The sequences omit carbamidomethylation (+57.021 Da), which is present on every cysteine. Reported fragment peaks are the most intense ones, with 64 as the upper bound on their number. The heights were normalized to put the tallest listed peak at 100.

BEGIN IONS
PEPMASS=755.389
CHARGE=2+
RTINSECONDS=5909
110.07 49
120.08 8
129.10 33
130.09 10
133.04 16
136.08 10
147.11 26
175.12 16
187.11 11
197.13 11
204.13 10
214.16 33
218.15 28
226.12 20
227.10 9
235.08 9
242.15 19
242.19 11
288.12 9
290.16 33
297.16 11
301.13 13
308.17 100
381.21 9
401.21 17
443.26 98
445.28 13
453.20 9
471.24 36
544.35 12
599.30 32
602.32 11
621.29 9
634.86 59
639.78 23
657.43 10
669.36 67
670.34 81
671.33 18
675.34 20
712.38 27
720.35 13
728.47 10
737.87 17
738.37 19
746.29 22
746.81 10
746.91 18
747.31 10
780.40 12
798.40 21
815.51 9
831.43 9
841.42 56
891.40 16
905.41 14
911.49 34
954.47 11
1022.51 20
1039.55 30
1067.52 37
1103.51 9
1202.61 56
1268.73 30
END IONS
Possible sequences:
#1 GLHYQLEPEPQAK: secure
Modified residues: none | Chemical formula: C68H104N18O21 | Calculated mass: 1508.7623 Da | Share of listed intensity explained: 66% | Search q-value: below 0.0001 | Precursor neutral mass: 1508.763 Da | Order not fixed by the main ion series: G1-L2, P8-E9, P10-Q11
Fragment ions: 110.07 [imm. H]; 129.10 [y1-H2O]; 130.09 [y1-NH3]; 136.08 [imm. Y]; 147.11 [y1]; 214.16 [internal QL-CO]; 218.15 [y2]; 226.12 [internal PQ]; 227.10 [internal EP]; 242.15 [internal QL]; 290.16 [b3-H2O]; 297.16 [internal PQA]; 301.13 [internal HY]; 308.17 [b3]; 443.26 [y4]; 471.24 [b4]; 599.30 [b5]; 669.36 [y6]; 670.34 [y11 2+]; 712.38 [b6]; 780.40 [y7-H2O]; 798.40 [y7]; 841.42 [b7]; 911.49 [y8]; 1022.51 [y9-NH3]; 1039.55 [y9]; 1067.52 [b9]; 1202.61 [y10]

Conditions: Conditions of this sample: organism: Synechococcus; treatment: cyanophage infection. Enzyme used for proteolysis: trypsin. Instrument: Q Exactive (fragmentation by HCD).